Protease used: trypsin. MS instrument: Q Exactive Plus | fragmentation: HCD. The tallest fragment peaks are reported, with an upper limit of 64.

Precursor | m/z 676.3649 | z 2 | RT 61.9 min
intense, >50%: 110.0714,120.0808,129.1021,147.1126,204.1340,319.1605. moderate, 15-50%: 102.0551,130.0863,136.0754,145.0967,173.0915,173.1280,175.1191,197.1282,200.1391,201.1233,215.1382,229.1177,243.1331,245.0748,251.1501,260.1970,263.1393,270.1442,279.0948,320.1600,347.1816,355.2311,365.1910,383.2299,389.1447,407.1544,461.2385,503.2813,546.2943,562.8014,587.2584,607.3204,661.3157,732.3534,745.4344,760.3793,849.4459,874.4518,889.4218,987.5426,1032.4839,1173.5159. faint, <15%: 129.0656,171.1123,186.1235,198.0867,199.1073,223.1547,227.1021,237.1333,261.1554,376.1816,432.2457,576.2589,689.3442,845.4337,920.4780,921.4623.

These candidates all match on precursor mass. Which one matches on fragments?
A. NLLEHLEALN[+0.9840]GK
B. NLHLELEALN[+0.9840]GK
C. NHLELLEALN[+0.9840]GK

Chosen: B (NLHLELEALN[+0.9840]GK). Compare the matched b and y ions: 9 for A, 12 for B and 10 for C.

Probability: 0.99
Assignments:
Imm-H 110.07
y1-H2O 129.10
y3 319.16
y2 204.13
y1 147.11
b3 365.19
a2 200.14
y10++ 562.80
y1-NH3 130.09
b3-H2O 347.18
y8 874.45
Imm-E 102.06
y9 987.54
b7 849.45
b5 607.32
y5 503.28
y4 432.25
b8 920.48
y2-H2O 186.12